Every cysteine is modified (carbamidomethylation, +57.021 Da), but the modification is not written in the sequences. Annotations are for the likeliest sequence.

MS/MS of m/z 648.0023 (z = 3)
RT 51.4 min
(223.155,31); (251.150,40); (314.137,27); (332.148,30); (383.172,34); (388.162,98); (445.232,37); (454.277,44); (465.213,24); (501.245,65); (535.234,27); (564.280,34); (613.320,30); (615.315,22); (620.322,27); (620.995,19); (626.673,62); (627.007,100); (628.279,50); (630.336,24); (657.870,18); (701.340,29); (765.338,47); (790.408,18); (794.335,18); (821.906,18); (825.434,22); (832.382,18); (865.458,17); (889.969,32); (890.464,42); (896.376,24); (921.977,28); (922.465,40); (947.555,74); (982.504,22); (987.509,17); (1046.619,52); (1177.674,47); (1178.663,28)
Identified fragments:
y4	465.21
y5 +Y	628.28
y6 +H	765.34
y6^2+	383.17
y7 +M	896.38
y14^2+	821.91
y16^2+ +SI	921.98
b9	947.56
b10 +V	1046.62
b11 +M	1177.67
b12^2+ +H	657.87
y5-64	564.28
y6-64	701.34
y7-64	832.38
y16-64^2+	889.97
p-64^3+	626.67
p-64^3+ iso1	627.01
y16-64^2+ iso1	890.46
Best match: VSIYK(+14.02)LTGAVMHYGNM(+15.99)K
Confidence: 0.35
Observed mass: 1940.985 Da

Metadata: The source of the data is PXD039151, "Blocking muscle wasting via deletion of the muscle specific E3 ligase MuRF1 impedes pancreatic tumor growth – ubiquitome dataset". Biological source: Mus musculus. Experimental condition: material: tibialis anterior muscle (pooled); extract: diGly (K-ε-GG) ubiquitin remnant peptide enrichment. Cleaved with trypsin. Fragment spectra were generated by HCD and measured on Orbitrap Fusion Lumos.